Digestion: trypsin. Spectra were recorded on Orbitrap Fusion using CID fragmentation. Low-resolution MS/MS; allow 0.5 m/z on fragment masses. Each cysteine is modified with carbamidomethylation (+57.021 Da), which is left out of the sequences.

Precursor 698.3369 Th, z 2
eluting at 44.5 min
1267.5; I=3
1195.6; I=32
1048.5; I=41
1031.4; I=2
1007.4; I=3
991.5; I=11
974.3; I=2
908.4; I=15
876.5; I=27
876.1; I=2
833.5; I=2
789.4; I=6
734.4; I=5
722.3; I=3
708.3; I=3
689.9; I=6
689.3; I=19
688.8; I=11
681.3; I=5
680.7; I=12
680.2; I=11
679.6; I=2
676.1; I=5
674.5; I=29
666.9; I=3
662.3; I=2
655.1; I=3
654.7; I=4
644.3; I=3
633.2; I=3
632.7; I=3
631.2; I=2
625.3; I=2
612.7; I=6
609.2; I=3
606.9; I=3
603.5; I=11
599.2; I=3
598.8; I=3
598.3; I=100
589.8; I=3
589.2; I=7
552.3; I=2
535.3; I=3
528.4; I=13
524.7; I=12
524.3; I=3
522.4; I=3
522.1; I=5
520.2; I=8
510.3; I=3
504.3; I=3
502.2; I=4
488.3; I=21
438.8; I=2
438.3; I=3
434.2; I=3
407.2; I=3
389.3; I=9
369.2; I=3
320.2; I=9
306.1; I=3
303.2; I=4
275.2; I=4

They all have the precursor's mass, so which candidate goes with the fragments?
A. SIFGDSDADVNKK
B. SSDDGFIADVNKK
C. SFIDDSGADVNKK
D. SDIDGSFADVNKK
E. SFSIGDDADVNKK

Select A (SIFGDSDADVNKK).

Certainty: 0.99
Identified fragments:
275.2: y2
320.2: a3
389.3: y3
438.8: y8(2+)
488.3: y4
502.2: b5-18
520.2: b5
524.7: y10(2+)
589.2: b6-18
598.3: y11(2+)
603.5: y5
674.5: y6
689.3: parent-18(2+)
722.3: b7
789.4: y7
876.5: y8
908.4: b9
991.5: y9
1007.4: b10
1031.4: y10-17
1048.5: y10
1195.6: y11